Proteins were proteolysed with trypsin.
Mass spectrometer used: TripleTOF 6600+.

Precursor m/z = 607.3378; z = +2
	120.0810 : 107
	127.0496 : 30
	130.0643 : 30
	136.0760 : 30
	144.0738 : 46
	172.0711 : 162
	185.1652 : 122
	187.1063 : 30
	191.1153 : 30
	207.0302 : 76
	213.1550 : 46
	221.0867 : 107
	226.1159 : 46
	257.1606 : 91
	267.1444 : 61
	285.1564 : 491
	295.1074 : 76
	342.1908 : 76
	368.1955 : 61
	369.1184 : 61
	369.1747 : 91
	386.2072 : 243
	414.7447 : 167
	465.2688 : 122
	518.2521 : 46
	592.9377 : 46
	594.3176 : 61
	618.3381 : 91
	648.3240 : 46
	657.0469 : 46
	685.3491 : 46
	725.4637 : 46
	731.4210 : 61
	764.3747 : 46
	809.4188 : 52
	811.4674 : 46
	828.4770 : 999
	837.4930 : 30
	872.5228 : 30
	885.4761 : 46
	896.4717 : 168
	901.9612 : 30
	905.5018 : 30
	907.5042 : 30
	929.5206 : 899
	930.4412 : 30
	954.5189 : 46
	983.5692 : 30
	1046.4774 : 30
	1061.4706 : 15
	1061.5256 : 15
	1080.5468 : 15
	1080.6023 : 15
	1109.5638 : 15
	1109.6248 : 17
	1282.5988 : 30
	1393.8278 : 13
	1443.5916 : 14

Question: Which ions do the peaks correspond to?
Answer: {"828.4770": "y8", "929.5206": "y9", "285.1564": "b3", "386.2072": "b4", "414.7447": "y8 2+", "172.0711": "b2", "465.2688": "y9 2+", "257.1606": "a3", "369.1747": "b4-NH3", "618.3381": "y6", "267.1444": "b3-H2O", "368.1955": "b4-H2O", "731.4210": "y7", "837.4930": "b9"}

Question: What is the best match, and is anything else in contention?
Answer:
* NGITPLGALMAR, firm, 99%

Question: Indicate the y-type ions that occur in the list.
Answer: y6, y7, y8 and y9.